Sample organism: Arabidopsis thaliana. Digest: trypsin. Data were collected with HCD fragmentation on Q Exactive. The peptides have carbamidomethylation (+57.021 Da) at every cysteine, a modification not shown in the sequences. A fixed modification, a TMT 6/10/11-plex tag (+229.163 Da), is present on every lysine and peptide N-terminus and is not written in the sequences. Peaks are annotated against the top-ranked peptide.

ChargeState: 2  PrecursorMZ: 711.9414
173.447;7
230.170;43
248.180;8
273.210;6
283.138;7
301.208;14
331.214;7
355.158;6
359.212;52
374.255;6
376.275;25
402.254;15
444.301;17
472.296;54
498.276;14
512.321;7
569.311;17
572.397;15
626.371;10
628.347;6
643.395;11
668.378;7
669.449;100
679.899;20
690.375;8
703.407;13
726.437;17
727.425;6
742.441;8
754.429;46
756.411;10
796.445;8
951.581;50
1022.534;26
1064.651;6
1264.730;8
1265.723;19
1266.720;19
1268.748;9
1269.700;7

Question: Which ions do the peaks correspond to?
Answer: 376.275 y1 +K | 572.397 y3 +PV | 669.449 y4 +P | 951.581 y7 +PGQ | 359.212 b1 +E | 472.296 b2 +L | 626.371 b4 +PG | 754.429 b5 +Q | 331.214 a1 | 444.301 a2 | 726.437 a5 | 283.138 internal-PGQ | 230.170 tag ion

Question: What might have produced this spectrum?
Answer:
* ELPGQPPVK (confidence 99%)

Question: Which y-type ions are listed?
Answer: y1, y3, y4 and y7.